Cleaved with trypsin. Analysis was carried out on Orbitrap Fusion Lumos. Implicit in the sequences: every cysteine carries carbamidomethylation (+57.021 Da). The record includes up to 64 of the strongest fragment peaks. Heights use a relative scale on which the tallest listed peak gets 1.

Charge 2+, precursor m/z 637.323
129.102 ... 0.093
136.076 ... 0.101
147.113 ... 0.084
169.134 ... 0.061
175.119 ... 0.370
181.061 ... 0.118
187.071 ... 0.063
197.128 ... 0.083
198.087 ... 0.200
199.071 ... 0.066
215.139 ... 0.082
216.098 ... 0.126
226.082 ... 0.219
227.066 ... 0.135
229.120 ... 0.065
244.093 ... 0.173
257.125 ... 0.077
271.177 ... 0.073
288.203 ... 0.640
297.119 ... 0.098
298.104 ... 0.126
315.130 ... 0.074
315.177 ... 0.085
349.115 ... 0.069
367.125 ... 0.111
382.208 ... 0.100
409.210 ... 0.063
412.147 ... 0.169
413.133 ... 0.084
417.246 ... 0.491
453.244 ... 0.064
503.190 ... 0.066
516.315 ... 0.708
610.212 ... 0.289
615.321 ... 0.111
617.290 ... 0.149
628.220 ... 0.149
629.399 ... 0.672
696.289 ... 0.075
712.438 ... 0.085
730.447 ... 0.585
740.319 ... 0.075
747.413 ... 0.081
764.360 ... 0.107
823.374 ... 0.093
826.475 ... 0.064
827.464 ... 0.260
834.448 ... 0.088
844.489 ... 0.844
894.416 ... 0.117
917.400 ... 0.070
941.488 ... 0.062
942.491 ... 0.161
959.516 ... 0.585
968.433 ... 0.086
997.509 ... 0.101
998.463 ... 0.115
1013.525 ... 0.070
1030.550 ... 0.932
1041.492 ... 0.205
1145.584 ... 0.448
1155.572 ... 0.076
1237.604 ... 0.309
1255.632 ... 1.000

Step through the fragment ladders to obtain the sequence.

The precursor, m/z 637.323 with charge state 2+, has neutral mass 1272.631 Da.

Here is the y series, read from the C-terminus and starting from water plus a proton (19.018):
y1 175.119: +156.101 = R
y2 288.203: +113.084 = L/I
y3 417.246: +129.043 = E
y4 516.315: +99.069 = V
y5 629.399: +113.084 = L/I
y6 730.447: +101.048 = T
y7 844.489: +114.042 = N
y8 959.516: +115.027 = D
y9 1030.550: +71.034 = A
y10 1145.584: +115.034 = D
End of the y ladder to MH+: 128.05 = Q

b series from the N-terminal end, starting value H+ (1.007):
b2 244.093: +243.086 = a gap that may be D + Q, or E + N, or G + W (this step gives no order)
b3 315.130: +71.037 = A

The peptide comes out as QDADNTLVELR, calculated mass 1272.631 Da. Telling L from I takes more than these masses.

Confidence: confident
Interpreted peaks: 175.12 y1; 187.07 int(DA); 197.13 int(TL-H2O); 215.14 int(TL); 216.10 a2; 226.08 b2-H2O; 227.07 b2-NH3; 229.12 int(VE); 244.09 b2; 271.18 y2-NH3; 288.20 y2; 297.12 b3-H2O; 298.10 b3-NH3; 315.13 b3; 412.15 b4-H2O; 413.13 b4-NH3; 417.25 y3; 516.32 y4; 628.22 b6-NH3; 629.40 y5; 712.44 y6-H2O; 730.45 y6; 740.32 b7-H2O; 826.48 y7-H2O; 827.46 y7-NH3; 844.49 y7; 942.49 y8-NH3; 959.52 y8; 968.43 b9-H2O; 1013.53 y9-NH3; 1030.55 y9; 1145.58 y10